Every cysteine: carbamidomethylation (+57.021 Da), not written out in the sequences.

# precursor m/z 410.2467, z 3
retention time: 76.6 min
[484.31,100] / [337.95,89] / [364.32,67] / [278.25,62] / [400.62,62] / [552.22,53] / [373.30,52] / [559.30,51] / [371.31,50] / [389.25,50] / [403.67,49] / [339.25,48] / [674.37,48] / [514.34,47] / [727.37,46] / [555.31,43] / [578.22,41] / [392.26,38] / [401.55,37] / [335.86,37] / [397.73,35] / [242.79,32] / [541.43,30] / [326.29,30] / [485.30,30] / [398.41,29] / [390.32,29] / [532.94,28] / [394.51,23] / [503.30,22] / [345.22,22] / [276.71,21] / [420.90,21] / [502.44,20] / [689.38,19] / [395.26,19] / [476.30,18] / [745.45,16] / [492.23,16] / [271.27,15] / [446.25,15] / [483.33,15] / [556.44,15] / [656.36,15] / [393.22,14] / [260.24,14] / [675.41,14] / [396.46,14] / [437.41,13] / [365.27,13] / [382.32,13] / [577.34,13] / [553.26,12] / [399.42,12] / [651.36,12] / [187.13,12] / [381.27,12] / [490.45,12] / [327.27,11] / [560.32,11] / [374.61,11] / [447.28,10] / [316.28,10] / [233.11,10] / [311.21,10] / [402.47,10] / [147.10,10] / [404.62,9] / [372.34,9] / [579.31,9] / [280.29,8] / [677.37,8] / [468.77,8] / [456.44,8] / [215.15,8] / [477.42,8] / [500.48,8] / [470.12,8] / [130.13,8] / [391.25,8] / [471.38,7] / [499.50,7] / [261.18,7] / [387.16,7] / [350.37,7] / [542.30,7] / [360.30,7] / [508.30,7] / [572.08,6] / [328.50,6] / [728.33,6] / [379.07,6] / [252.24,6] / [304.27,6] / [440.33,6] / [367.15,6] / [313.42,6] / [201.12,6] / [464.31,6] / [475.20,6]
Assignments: 147.10: y1, 260.24: y2, 389.25: y3, 502.44: y4, 559.30: y5, 280.29: y5^2, 674.37: y6, 337.95: y6^2, 745.45: y7, 373.30: y7^2, 371.31: b3, 484.31: b4, 242.79: b4^2, 555.31: b5, 278.25: b5^2, 335.86: b6^2, 727.37: b7, 364.32: b7^2, 420.90: b8^2 or y8-18^2, 372.34: b3 iso1, 556.44: b5 iso1, 560.32: y5 iso1, 675.41: y6 iso1
Peptide call: RTLLADGLELK - 99%
Modifications: none
Calculated mass: 1227.7187 Da
Measured neutral mass: 1227.718 Da
Order taken from the database: R1-L3

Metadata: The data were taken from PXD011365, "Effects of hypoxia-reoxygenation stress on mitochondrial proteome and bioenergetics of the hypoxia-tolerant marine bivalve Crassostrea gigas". The specimen is from Magallana gigas. The protease here was trypsin. Fragmentation method: CID. Fragment m/z values are accurate only to about 0.5.